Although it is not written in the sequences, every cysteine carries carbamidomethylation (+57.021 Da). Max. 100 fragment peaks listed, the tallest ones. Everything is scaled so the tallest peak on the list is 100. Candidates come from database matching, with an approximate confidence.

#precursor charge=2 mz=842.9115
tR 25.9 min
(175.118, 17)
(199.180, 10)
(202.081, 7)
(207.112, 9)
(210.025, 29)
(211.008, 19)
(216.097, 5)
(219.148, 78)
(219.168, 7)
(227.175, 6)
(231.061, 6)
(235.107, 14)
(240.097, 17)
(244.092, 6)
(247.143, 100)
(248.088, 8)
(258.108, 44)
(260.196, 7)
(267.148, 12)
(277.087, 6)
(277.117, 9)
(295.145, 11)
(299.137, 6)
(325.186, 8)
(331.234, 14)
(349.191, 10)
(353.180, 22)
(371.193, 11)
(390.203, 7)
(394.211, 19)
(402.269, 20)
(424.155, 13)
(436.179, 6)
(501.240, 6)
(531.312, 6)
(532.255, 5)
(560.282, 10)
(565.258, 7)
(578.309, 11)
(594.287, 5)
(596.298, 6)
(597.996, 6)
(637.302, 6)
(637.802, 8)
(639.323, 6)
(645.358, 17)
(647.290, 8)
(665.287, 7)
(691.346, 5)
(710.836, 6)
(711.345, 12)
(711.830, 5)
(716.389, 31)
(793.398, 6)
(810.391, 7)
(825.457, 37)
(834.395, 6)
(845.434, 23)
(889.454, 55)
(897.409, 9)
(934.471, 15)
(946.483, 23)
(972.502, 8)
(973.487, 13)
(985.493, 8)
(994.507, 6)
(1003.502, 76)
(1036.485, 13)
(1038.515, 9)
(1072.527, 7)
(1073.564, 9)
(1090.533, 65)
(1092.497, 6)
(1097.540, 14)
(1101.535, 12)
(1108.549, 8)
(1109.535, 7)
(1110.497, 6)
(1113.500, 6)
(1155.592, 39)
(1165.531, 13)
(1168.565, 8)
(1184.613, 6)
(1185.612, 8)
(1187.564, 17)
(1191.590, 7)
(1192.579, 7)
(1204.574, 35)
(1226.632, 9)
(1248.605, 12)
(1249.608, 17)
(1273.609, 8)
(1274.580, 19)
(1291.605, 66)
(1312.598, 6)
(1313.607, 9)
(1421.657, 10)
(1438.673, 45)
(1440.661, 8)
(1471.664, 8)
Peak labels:
260.196: y2 +IK
331.234: y3 +A
402.269: y4 +A
531.312: y5 +E
645.358: y6 +N
716.389: y7 +A
845.434: y8 +E
946.483: y9 +T
1003.502: y10 +G
1090.533: y11 +S
1204.574: y12 +N
1291.605: y13 +S
1438.673: y14 +F
247.143: b2 +VF
394.211: b3 +F
985.493: y10-H2O
1072.527: y11-H2O
1273.609: y13-H2O
1274.580: y13-NH3
637.302: y13-H2O^2
1421.657: y14-NH3
710.836: y14-H2O^2
665.287: b6-NH3
219.148: a2
834.395: precursor-NH3^2
202.081: internal-SN
207.112: internal-FS-CO
216.097: internal-NE-CO
235.107: internal-FS
244.092: internal-NE
267.148: internal-FF-CO
295.145: internal-FF
436.179: internal-FSNS
637.802: y13-H2O^2+i
ID: VFFSNSGTEANEAAIK (confidence 0.99)
Elemental formula: C74H113N19O26
Calculated mass: 1683.8104 Da
Mass error: -1.2 ppm
Share of listed intensity explained: 50%
Bond coverage: 13 of 15
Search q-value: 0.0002
Order taken from the database: V1-F2, I15-K16
Further peaks fit a co-eluting peptide: EQIFEM(+15.99)PTGGAAIM(+15.99)R/2 at m/z 841.90, with y1 175.118, b2 258.108, b3 371.193, y9 889.454, y10 1036.485, y11 1165.531, y12 1312.598

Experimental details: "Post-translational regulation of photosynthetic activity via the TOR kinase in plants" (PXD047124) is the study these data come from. Material from Nicotiana benthamiana was analysed. Experimental condition: material: leaf; treatment: biotin labelling; time: 2 h; extract: streptavidin enrichment of biotinylated proteins. Peptides were produced with trypsin as the protease. Tandem mass spectra were obtained on Q Exactive by means of HCD fragmentation.